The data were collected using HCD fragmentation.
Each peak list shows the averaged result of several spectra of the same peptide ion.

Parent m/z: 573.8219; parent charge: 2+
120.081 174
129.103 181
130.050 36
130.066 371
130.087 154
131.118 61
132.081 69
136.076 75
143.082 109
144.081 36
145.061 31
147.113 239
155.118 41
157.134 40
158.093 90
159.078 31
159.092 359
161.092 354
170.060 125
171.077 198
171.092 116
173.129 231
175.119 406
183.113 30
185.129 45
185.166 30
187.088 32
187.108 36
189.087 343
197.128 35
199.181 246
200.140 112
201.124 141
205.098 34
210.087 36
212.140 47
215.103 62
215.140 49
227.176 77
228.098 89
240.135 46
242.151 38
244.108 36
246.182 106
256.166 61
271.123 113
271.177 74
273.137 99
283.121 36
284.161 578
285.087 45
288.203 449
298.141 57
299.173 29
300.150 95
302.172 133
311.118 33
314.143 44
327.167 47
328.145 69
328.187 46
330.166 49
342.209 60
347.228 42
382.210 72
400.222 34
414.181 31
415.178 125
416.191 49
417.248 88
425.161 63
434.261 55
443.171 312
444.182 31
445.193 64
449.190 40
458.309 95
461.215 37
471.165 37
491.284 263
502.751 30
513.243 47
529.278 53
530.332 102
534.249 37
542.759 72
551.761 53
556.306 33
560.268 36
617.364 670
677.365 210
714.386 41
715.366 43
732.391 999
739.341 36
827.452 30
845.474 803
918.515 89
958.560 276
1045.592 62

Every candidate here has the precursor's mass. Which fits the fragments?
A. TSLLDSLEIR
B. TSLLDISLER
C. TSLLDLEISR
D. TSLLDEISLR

A, which is TSLLDSLEIR.

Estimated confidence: secure, 99%
Peak assignments: 732.391 = y6, 845.474 = y7, 617.364 = y5, 284.161 = b3-H2O, 288.203 = y2, 175.119 = y1, 161.092 = a2, 189.087 = b2, 958.560 = y8, 199.181 = int LL-CO, 173.129 = int SL-CO, 171.077 = b2-H2O, 201.124 = int SL, 302.172 = b3, 530.332 = y4, 158.093 = y1-NH3, 417.248 = y3, 227.176 = int LL, 271.177 = y2-NH3, 445.193 = int DSLE, 1045.592 = y9, 342.209 = int LLD, 330.166 = int SLE, 715.366 = y6-NH3, 714.386 = y6-H2O, 400.222 = y3-NH3, 183.113 = int SL-H2O